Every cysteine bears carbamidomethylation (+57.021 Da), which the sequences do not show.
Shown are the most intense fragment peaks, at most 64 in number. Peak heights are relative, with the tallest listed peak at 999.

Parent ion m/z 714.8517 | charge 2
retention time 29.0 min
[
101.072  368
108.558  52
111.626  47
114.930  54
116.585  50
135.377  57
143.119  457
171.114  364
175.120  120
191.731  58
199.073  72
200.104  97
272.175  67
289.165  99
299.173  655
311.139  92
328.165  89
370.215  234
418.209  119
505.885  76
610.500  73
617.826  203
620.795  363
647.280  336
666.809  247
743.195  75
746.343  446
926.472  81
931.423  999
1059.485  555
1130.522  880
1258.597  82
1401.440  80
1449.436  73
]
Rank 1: AVQAQGQVNDENR, probability 0.99
Modified residues: none; Molecular formula: C56H93N21O23; Precursor mass error: +9.5 ppm; Cleavages seen: 9 of 12; Protein's organism: Homo sapiens; Residues the ladder does not order: A1-V2, G6-Q7, N9-D10
Ions assigned: {"y8": 931.423, "y10": 1130.522, "b3": 299.173, "y9": 1059.485, "a2": 143.119, "y6": 746.343, "Imm-Q": 101.072, "b2": 171.114, "y11-H2O^2+": 620.795, "y5": 647.280, "b4": 370.215, "y1": 175.120, "y3": 418.209, "y2": 289.165, "internal QA": 200.104, "internal QAQ": 328.165, "y11": 1258.597}

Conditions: Organism of origin: Homo sapiens. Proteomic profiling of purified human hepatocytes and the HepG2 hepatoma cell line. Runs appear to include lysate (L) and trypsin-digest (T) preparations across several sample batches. The sample: method: Q Exactive, LC-MS/MS. Fragmented by HCD.